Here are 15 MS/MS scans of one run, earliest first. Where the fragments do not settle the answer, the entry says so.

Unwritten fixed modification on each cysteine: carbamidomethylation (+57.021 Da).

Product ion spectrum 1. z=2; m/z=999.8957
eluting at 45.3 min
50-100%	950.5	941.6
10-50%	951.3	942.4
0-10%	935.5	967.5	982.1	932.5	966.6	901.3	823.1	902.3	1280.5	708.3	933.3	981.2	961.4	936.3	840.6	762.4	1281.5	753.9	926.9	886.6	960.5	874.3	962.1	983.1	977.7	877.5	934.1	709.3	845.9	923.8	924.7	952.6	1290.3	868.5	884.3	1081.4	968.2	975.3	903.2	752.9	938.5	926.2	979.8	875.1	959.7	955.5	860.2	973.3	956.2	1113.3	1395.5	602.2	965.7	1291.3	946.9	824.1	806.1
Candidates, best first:
1. GYSS(ph)QDAEEQDREFEK selected as M+1 [tentative, 55%]
2. GYS(ph)SQDAEEQDREFEK selected as M+1 [speculative, 35%]
Localization is not certain.
Source protein: 182 kDa tankyrase-1-binding protein (Tnks1bp1, P58871)
Peak labels, taking the likeliest candidate: 708.3 is y5, 1280.5 is y10, 762.4 is y12^2+, 901.3 is b8-NH3, 877.5 is b15-H3PO4^2+, 950.5 is precursor-H3PO4^2+, 709.3 is y5 M+1, 1281.5 is y10 M+1

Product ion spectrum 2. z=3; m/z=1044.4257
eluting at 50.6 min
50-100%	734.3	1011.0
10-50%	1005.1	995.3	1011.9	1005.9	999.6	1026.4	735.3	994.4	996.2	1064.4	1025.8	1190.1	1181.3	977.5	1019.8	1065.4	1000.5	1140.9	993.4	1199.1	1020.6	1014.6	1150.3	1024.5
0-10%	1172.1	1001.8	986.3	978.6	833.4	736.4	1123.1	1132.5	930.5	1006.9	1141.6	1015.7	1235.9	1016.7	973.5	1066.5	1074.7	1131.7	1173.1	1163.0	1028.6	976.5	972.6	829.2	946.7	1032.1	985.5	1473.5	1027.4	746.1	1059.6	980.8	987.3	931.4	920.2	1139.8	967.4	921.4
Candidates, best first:
1. EDKS(ph)PSEESTTTTS(ph)PESISGSVPSSGSSGR selected as M+1 [tentative, 50%]
2. EDKSPS(ph)EESTTTTS(ph)PESISGSVPSSGSSGR selected as M+1 [speculative, 10%]
Localization is not certain.
Peak labels, taking the likeliest candidate: 734.3 is y8, 833.4 is y9, 1064.4 is y12, 746.1 is y16^2+, 930.5 is y19^2+, 1473.5 is b13, 1028.6 is b19-H3PO4^2+, 1150.3 is b22-H3PO4^2+, 1190.1 is b22-H2O^2+, 977.5 is y11 or b17^2+, 1011.0 is precursor-H3PO4^3+, 735.3 is y8 M+1, 1065.4 is y12 M+1

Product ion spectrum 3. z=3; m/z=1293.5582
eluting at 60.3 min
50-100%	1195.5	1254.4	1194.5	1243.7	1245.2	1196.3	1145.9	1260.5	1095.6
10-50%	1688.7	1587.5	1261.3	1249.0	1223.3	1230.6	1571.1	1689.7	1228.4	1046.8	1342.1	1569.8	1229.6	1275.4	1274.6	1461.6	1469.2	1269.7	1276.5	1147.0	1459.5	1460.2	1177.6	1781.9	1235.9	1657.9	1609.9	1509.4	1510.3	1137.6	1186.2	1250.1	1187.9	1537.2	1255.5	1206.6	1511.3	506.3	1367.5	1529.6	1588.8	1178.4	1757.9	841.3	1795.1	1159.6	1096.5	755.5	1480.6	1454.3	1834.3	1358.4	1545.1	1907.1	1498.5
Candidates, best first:
1. SATPATDGSATPATDGSVTPATDGS(ph)ITPATDGS(ph)VTPATDR selected as M+1 [speculative, 10%]
2. SATPATDGSATPATDGSVTPATDGS(ph)ITPATDGSVT(ph)PATDR selected as M+1 [speculative, 10%]
3. SATPATDGSATPATDGSVTPATDGSIT(ph)PATDGS(ph)VTPATDR selected as M+1 [speculative, 10%]
4. SATPATDGSATPATDGSVTPATDGSIT(ph)PATDGSVT(ph)PATDR selected as M+1 [speculative, 5%]
Localization is not certain.
Peak labels, taking the likeliest candidate: 1367.5 is y13, 1046.8 is y20^2+, 1095.6 is y21^2+, 1145.9 is y22^2+, 1195.5 is y23^2+, 1459.5 is y29^2+, 1587.5 is b18, 1688.7 is b19, 1609.9 is b34^2+, 1795.1 is b38^2+, 1269.7 is y13-H3PO4, 841.3 is b10-H2O, 1260.5 is precursor-H3PO4^3+, 1689.7 is b19 M+1

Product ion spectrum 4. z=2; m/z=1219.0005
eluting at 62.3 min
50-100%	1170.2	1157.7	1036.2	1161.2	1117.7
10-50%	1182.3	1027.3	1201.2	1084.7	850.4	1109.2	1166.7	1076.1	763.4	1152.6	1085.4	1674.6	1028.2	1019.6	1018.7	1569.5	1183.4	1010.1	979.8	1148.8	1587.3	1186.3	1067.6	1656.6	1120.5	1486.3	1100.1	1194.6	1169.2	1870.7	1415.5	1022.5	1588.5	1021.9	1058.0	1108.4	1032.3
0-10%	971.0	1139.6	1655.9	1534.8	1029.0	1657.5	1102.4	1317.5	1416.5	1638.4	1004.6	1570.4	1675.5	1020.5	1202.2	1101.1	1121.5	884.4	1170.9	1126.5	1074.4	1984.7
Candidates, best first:
1. DKEETEGNES(ph)SEATSPVNAIYS [tentative, 60%]
2. DKEETEGNESS(ph)EATSPVNAIYS [speculative, 30%]
Localization is not certain.
Source protein: Neurofascin (Nfasc, Q810U3)
Peak labels, taking the likeliest candidate: 763.4 is y7, 850.4 is y8, 1022.5 is y10, 1534.8 is y14, 1161.2 is y21^2+, 1032.3 is b9, 1415.5 is b12, 1674.6 is b15, 1870.7 is b17, 1984.7 is b18, 1166.7 is b21^2+, 1182.3 is b10-NH3, 1317.5 is b12-H3PO4, 1569.5 is b14-H2O, 1656.6 is b15-H2O, 1036.2 is b20-H3PO4^2+, 1117.7 is b21-H3PO4^2+, 1170.2 is precursor-H3PO4^2+, 1183.4 is b10-NH3 M+1, 1416.5 is b12 M+1, 1570.4 is b14-H2O M+1, 1675.5 is b15 M+1

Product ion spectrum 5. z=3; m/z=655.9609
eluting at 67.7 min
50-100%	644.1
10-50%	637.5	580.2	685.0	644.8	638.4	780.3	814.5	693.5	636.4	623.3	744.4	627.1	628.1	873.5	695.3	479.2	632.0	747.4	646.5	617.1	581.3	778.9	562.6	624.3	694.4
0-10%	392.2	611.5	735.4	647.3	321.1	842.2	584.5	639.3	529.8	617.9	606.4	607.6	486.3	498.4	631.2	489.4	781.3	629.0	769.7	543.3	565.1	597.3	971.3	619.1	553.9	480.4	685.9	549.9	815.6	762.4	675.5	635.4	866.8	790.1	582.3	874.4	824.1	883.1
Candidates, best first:
1. TTS(ph)PDLFESQSLTSASSK [fair, 75%]
2. TT(ph)SPDLFESQSLTSASSK [speculative, 10%]
3. T(ph)TSPDLFESQSLTSASSK [speculative, 10%]
Localization is not certain.
Source protein: Epsin-2 (Epn2, Q8CHU3)
Peak labels, taking the likeliest candidate: 321.1 is y3, 392.2 is y4, 479.2 is y5, 580.2 is y6, 780.3 is y8, 498.4 is y10^2+, 562.6 is y11^2+, 636.4 is y12^2+, 695.3 is b6, 842.2 is b7, 971.3 is b8, 529.8 is b9^2+, 637.5 is b11^2+, 744.4 is b13^2+, 762.4 is y8-H2O, 597.3 is b6-H3PO4, 644.8 is b12-H3PO4^2+, 685.0 is b12-H2O^2+, 735.4 is b13-H2O^2+, 778.9 is b14-H2O^2+, 814.5 is b15-H2O^2+, 873.5 is y16-H2O^2+ or b8-H3PO4, 623.3 is precursor-H3PO4^3+, 480.4 is y5 M+1, 581.3 is y6 M+1, 781.3 is y8 M+1

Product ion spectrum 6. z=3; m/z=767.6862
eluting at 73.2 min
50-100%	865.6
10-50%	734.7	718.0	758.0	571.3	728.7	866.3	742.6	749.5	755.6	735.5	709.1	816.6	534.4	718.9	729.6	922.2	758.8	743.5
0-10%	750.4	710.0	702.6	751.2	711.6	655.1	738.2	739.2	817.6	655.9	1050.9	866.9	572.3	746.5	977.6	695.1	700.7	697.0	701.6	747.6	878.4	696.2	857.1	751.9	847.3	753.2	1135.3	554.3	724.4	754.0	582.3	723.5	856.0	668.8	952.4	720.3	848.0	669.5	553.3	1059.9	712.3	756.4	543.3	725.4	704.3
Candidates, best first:
1. AEEQLPPLLS(ph)PPSPST(ph)PHSR selected as M+1 [speculative, 10%]
2. AEEQLPPLLS(ph)PPS(ph)PSTPHSR selected as M+1 [speculative, 10%]
3. AEEQLPPLLS(ph)PPSPSTPHS(ph)R selected as M+1 [speculative, 5%]
Localization is not certain.
Peak labels, taking the likeliest candidate: 865.6 is y15^2+, 922.2 is y16^2+, 571.3 is b5, 878.4 is b8, 553.3 is b5-H2O, 816.6 is y15-H3PO4^2+ or y14^2+, 734.7 is precursor-H3PO4^3+, 572.3 is b5 M+1

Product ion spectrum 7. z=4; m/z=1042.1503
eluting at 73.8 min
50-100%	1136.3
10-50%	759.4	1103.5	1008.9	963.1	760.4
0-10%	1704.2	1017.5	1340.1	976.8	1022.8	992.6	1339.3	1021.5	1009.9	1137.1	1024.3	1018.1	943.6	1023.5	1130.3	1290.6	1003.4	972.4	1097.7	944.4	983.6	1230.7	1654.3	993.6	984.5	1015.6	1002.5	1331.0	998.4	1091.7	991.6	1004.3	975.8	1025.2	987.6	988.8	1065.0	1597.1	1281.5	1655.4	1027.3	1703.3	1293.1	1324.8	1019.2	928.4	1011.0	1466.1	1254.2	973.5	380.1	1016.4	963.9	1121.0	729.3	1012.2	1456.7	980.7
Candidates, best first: no confident match

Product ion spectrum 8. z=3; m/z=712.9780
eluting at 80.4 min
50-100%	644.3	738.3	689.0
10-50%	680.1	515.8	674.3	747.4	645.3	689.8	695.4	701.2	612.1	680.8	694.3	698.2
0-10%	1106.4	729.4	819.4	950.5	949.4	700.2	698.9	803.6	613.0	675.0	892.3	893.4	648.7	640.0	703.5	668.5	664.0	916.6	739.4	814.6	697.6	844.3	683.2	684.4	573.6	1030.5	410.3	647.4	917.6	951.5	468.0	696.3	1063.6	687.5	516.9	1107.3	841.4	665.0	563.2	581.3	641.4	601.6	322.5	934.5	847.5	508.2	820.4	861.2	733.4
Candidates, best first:
1. QLS(ph)FSEDSDLSSDDILER selected as M+1 [speculative, 15%]
2. QLSFSEDS(ph)DLSSDDILER selected as M+1 [speculative, 10%]
Localization is not certain.
Peak labels, taking the likeliest candidate: 847.5 is y7, 934.5 is y8, 747.4 is y13^2+, 689.0 is b12^2+, 738.3 is y13-H2O^2+, 640.0 is b12-H3PO4^2+, 680.1 is precursor-H3PO4^3+

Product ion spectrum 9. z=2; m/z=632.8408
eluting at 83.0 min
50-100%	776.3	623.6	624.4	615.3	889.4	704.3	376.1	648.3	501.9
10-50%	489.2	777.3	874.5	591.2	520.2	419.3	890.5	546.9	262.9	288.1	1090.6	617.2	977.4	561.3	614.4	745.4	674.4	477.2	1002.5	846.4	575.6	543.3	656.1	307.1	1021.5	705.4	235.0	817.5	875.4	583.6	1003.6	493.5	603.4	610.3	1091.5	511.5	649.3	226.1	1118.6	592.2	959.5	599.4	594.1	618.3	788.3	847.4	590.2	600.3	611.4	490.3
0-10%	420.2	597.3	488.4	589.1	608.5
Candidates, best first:
1. DFLLQQTMLR [good, 90%]
Molecular formula: C56H93N15O16S; Theoretical neutral mass: 1263.6645 Da
Peak labels: 288.1 is y2, 419.3 is y3, 520.2 is y4, 648.3 is y5, 776.3 is y6, 889.4 is y7, 1002.5 is y8, 501.9 is y8^2+, 575.6 is y9^2+, 262.9 is b2, 376.1 is b3, 489.2 is b4, 617.2 is b5, 745.4 is b6, 846.4 is b7, 977.4 is b8, 1090.6 is b9, 959.5 is b8-H2O, 235.0 is a2, 623.6 is precursor-H2O^2+, 420.2 is y3 M+1, 490.3 is b4 M+1, 618.3 is b5 M+1, 649.3 is y5 M+1, 777.3 is y6 M+1, 847.4 is b7 M+1, 890.5 is y7 M+1, 1003.6 is y8 M+1, 1091.5 is b9 M+1

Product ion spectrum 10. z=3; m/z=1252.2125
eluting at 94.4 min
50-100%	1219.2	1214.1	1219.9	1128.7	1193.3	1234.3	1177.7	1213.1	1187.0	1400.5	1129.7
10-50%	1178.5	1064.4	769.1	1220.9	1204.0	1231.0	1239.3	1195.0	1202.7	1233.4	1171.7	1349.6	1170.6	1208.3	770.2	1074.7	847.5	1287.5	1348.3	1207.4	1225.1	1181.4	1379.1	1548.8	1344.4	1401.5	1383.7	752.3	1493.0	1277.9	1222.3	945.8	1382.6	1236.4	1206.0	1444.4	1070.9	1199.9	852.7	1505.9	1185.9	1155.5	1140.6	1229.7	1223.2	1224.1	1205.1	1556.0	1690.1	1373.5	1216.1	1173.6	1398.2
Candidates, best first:
1. EAHESSEPEAFGEPAS(ph)EGES(ph)PGPDPLLSVSLGGLSK selected as M+1 [fair, 70%]
Peak labels: 847.5 is y9, 1170.6 is y12, 769.1 is y16^2+, 945.8 is y19^2+, 1177.7 is y23^2+, 1344.4 is y26^2+, 1444.4 is y28^2+, 1493.0 is y29^2+, 1400.5 is b13, 1193.3 is y24-H3PO4^2+, 1185.9 is b23-H3PO4^2+, 1128.7 is y23-H3PO4^2+ or y22^2+, 1382.6 is y14 or b13-H2O, 1219.2 is precursor-H3PO4^3+, 1401.5 is b13 M+1

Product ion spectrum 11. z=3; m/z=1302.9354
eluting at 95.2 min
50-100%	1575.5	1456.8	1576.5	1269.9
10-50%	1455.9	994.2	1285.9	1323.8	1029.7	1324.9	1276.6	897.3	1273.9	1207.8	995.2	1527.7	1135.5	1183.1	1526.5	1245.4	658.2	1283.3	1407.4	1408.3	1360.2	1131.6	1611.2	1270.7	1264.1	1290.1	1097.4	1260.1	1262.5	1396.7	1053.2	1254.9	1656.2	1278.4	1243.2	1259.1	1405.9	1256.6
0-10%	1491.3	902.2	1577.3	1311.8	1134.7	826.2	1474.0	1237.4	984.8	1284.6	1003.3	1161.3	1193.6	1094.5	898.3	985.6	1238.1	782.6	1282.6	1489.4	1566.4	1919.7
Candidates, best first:
1. SDS(ph)DEAAPAAPS(ph)PPPSPLAPSPSTNPLVDVELESFKK selected as M+2 [speculative, 25%]
2. SDS(ph)DEAAPAAPSPPPS(ph)PLAPSPSTNPLVDVELESFKK selected as M+2 [speculative, 25%]
3. S(ph)DSDEAAPAAPS(ph)PPPSPLAPSPSTNPLVDVELESFKK selected as M+2 [speculative, 20%]
4. S(ph)DSDEAAPAAPSPPPS(ph)PLAPSPSTNPLVDVELESFKK selected as M+2 [speculative, 15%]
Localization is not certain.
Source protein: Mitogen-activated protein kinase kinase kinase 10 (Map3k10, Q66L42)
Peak labels, taking the likeliest candidate: 1094.5 is y9, 1193.6 is y10, 902.2 is y16^2+, 994.2 is y18^2+, 1029.7 is y19^2+, 1134.7 is y21^2+, 1323.8 is y25^2+, 1407.4 is y26^2+, 1455.9 is y27^2+, 1491.3 is y28^2+, 1575.5 is y30^2+, 1611.2 is y31^2+, 1405.9 is b28^2+, 1566.4 is y30-H2O^2+, 658.2 is b7-H3PO4, 826.2 is b9-H3PO4, 897.3 is b10-H3PO4, 1161.3 is b12-H3PO4, 1003.3 is b21-H3PO4^2+, 1526.5 is y30-H3PO4^2+ or y29^2+, 1269.9 is precursor-H3PO4^3+, 898.3 is b10-H3PO4 M+1

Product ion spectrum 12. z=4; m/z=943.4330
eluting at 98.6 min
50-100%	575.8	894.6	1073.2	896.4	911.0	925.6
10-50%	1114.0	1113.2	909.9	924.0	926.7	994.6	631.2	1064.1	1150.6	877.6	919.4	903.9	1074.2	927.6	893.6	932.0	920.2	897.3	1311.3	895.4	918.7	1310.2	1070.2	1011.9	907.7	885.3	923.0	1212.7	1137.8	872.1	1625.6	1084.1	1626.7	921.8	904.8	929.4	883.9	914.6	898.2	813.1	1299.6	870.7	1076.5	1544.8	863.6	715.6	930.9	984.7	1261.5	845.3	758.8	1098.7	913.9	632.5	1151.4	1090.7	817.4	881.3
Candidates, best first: no confident match

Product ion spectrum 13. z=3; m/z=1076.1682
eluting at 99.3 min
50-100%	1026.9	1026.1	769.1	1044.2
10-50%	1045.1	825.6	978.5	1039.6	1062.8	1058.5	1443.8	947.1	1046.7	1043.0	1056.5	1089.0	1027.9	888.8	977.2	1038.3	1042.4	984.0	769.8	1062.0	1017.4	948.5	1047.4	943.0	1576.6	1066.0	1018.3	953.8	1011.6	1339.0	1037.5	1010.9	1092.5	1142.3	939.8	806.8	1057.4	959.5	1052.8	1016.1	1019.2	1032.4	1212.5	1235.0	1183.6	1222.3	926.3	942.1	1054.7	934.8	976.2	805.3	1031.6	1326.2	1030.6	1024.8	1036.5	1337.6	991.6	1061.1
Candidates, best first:
1. GQLSRGASRSSSPGAGGGHSTSTSTS(ph)PATTLQR selected as M+2 [speculative, 30%]
Peak labels: 1054.7 is y9, 1026.1 is y21^2+, 1235.0 is y25^2+, 947.1 is y29^3+, 1056.5 is y32^3+, 948.5 is b21^2+, 1036.5 is y9-H2O, 1037.5 is y9-NH3, 977.2 is y21-H3PO4^2+ or y20^2+, 1043.0 is precursor-H3PO4^3+

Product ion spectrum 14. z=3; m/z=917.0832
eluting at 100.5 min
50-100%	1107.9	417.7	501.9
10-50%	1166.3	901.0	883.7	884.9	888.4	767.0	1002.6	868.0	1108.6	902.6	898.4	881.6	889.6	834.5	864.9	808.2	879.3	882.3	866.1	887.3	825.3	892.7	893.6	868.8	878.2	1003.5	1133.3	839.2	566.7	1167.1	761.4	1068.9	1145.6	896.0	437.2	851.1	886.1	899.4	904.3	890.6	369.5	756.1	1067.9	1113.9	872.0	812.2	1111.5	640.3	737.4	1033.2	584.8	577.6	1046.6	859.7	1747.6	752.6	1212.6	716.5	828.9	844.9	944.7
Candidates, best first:
1. S(ph)S(ph)SLPGTACLEQLLEPAPPPAEPAR selected as M+1 [speculative, 35%]
2. S(ph)SS(ph)LPGTACLEQLLEPAPPPAEPAR selected as M+1 [speculative, 15%]
3. SS(ph)S(ph)LPGTACLEQLLEPAPPPAEPAR selected as M+1 [speculative, 15%]
4. SS(ph)S(ph)LPGTACLEQ(deam)LLEPAPPPAEPAR [speculative, 10%]
Peak labels, taking the likeliest candidate: 640.3 is y6, 737.4 is y7, 369.5 is y7^2+, 834.5 is y8, 417.7 is y8^2+, 1002.6 is y10, 501.9 is y10^2+, 808.2 is y15^2+, 944.7 is y17^2+, 1107.9 is y21^2+, 888.4 is y9-NH3, 437.2 is b4-H3PO4, 825.3 is b15-H3PO4^2+, 864.9 is y16^2+ or b15-H2O^2+, 1003.5 is y10 M+1

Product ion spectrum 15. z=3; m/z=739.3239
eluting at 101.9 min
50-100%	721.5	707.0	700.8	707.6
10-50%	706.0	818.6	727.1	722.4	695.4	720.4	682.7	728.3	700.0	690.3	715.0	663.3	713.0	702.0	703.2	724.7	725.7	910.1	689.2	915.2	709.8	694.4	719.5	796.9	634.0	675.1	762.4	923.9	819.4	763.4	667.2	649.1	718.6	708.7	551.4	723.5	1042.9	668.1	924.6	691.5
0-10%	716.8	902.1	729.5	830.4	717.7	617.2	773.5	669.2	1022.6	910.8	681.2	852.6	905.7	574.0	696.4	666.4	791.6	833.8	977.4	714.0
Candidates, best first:
1. S(ph)SDPLGDTASNLGSAVDELMR selected as M+1 [speculative, 25%]
2. SS(ph)DPLGDTASNLGSAVDELMR selected as M+1 [speculative, 15%]
3. SSDPLGDTAS(ph)NLGSAVDELMR selected as M+1 [speculative, 5%]
Localization is not certain.
Peak labels, taking the likeliest candidate: 663.3 is y5, 762.4 is y6, 977.4 is y9, 818.6 is y16^2+, 706.0 is precursor-H3PO4^3+

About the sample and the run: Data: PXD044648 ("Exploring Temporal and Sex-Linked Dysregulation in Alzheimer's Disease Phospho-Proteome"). Biological source: Mus musculus. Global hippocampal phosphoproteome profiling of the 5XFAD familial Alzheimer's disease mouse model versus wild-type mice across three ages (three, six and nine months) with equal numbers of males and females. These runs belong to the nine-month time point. Hippocampus lysed in 2% SDS with protease/phosphatase inhibitors, FASP digestion with LysC/trypsin, C18 desalting, TiO2 phosphopeptide enrichment; 300 ng injected, randomized; NanoAcquity UPLC with Orbitrap Elite LC-MS/MS. Recorded for this sample: material: hippocampus; time: 9 months of age; extract: TiO2-enriched phosphopeptides. Digestion of the proteins employed trypsin. These are CID spectra acquired on LTQ Orbitrap Elite. Fragments were measured at unit resolution, so match them within 0.5 m/z.